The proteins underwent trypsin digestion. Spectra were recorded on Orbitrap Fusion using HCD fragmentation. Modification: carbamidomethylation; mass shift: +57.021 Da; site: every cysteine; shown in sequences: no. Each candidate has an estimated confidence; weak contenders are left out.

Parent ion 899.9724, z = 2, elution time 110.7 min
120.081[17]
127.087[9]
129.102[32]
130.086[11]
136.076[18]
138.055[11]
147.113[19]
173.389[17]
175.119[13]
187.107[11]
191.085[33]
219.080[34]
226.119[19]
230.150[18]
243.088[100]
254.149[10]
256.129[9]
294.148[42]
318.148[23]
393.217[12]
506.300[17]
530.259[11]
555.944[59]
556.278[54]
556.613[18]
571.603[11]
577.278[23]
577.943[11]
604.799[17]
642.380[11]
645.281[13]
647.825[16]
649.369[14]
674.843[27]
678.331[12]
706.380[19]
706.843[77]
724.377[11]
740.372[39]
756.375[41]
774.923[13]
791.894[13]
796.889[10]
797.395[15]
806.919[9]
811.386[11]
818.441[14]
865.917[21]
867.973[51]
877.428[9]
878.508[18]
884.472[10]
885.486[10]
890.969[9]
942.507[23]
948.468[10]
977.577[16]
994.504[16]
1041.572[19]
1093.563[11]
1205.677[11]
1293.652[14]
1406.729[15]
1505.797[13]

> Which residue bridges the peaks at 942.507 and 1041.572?
Peak-to-peak difference 99.065; matches valine (V), residue mass 99.068.

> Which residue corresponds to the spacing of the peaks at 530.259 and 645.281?
The separation is 115.022, consistent with aspartate (D) at residue mass 115.027.

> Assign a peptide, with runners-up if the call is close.
VSSQQDIVHVAELVM[+15.9949]K [0.99]

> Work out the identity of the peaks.
147.113 [y1], 294.148 [y2], 393.217 [y3], 506.300 [y4], 706.380 [y6], 942.507 [y8], 1041.572 [y9], 806.919 [y14++], 187.107 [b2], 530.259 [b5], 645.281 [b6], 994.504 [b9], 1093.563 [b10], 1293.652 [b12], 1406.729 [b13], 1505.797 [b14], 129.102 [y1-H2O], 130.086 [y1-NH3], 230.150 [y2-CH4SO], 642.380 [y6-CH4SO], 878.508 [y8-CH4SO], 977.577 [y9-CH4SO], 774.923 [y14-CH4SO++], 256.129 [b3-H2O], 867.973 [prec-CH4SO++], 890.969 [prec-H2O++]